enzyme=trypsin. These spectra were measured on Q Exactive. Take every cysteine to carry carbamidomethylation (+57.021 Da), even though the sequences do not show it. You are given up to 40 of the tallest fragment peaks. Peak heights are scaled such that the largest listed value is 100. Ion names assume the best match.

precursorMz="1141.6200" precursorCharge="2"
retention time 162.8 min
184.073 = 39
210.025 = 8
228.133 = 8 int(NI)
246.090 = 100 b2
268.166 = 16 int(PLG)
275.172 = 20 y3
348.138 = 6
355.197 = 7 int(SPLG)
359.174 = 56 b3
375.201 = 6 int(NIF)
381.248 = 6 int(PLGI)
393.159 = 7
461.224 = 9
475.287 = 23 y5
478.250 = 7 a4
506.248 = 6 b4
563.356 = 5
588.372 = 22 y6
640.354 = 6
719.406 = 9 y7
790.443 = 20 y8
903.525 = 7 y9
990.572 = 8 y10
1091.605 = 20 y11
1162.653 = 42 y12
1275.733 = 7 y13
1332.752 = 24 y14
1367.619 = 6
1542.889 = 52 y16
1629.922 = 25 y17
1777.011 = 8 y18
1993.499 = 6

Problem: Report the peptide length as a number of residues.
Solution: The peptide has 22 residues.

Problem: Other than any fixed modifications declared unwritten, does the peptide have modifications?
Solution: No, nothing to report.

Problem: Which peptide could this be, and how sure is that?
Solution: MNIFFSPLGIATSLAMLSLGAK
Match probability: 99%

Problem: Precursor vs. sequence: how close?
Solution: Since the calculated m/z is 1141.6180, the error works out to +1.8 ppm.

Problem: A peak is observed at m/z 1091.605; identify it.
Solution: Peak m/z 1091.605 -> y11: the last 11 residues (TSLAMLSLGAK), charge 1+.

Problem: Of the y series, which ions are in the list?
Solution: y3, y5, y6, y7, y8, y9, y10, y11, y12, y13, y14, y16, y17 and y18.

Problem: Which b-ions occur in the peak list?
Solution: b2, b3 and b4.